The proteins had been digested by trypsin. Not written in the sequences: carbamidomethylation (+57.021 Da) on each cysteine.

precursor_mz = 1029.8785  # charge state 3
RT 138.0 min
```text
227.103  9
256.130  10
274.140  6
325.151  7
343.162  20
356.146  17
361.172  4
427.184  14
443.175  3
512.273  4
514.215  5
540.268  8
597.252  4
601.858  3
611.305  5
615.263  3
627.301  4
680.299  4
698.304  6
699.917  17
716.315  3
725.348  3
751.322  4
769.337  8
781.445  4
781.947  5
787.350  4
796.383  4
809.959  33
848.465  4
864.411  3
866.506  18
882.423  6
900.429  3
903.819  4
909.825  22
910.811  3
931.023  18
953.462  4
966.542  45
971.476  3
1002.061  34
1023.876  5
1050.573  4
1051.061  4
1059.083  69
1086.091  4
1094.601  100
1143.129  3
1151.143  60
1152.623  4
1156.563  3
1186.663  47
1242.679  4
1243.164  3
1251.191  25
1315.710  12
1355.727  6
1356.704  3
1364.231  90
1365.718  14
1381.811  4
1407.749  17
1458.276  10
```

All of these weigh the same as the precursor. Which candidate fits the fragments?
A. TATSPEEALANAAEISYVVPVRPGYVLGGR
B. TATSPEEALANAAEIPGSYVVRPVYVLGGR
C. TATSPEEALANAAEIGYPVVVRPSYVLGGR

Answer: C (TATSPEEALANAAEIGYPVVVRPSYVLGGR).

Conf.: 0.99
Fragment annotation:
mz,ion
227.103,internal PE
256.130,b3-H2O
274.140,b3
343.162,b4-H2O
356.146,internal PEE
361.172,b4
427.184,internal PEEA
540.268,internal PEEAL
601.858,y11²⁺
611.305,internal PEEALA
698.304,b7-H2O
699.917,y13²⁺
716.315,b7
769.337,b8-H2O
781.445,y14²⁺
781.947,y14²⁺ iso1
787.350,b8
809.959,y15²⁺
848.465,y8
866.506,y16²⁺
882.423,b9-H2O
900.429,b9
931.023,y17²⁺
953.462,b10-H2O
966.542,y18²⁺
971.476,b10
1002.061,y19²⁺
1023.876,precursor-H2O³⁺
1050.573,y20-NH3²⁺
1059.083,y20²⁺
1086.091,y21-NH3²⁺
1094.601,y21²⁺
1151.143,y22²⁺
1156.563,b12
1186.663,y23²⁺
1242.679,y24-NH3²⁺
1251.191,y24²⁺
1315.710,y25²⁺
1355.727,y26-NH3²⁺
1364.231,y26²⁺
1381.811,y13-NH3
1407.749,y27²⁺
1458.276,y28²⁺